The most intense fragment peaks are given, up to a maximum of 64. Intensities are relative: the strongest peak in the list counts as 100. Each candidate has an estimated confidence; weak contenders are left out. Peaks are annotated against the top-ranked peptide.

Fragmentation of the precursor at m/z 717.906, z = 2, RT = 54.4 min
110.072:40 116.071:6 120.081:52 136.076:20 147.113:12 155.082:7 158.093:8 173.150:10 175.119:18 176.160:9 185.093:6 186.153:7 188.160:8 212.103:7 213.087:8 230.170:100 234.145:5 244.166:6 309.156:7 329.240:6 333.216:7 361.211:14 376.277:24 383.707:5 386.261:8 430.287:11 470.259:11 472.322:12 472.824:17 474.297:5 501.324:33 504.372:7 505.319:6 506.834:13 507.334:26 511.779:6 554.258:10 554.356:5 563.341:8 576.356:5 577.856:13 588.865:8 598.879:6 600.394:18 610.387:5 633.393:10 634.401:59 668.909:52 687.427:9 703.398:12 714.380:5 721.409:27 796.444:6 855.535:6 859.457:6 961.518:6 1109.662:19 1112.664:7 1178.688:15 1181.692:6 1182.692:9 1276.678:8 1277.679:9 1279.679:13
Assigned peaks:
  376.28 y1
  505.32 y2
  576.36 y3
  961.52 y7
  361.21 b1
  474.30 b2
  859.46 b6
  333.22 a1
  230.17 whole tag
Candidate peptides:
* [TMT6plex]-MIGAQEAEK[TMT6plex] (more likely than not)

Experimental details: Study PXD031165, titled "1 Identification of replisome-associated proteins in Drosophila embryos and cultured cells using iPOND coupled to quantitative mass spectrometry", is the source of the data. Organism: Drosophila melanogaster. The sample: extract: iPOND streptavidin pull-down of EdU-labelled nascent chromatin; multiplexed conditions: EdU pulse and thymidine chase replicates. Protein digestion was performed with trypsin. The experiment used HCD for fragmentation.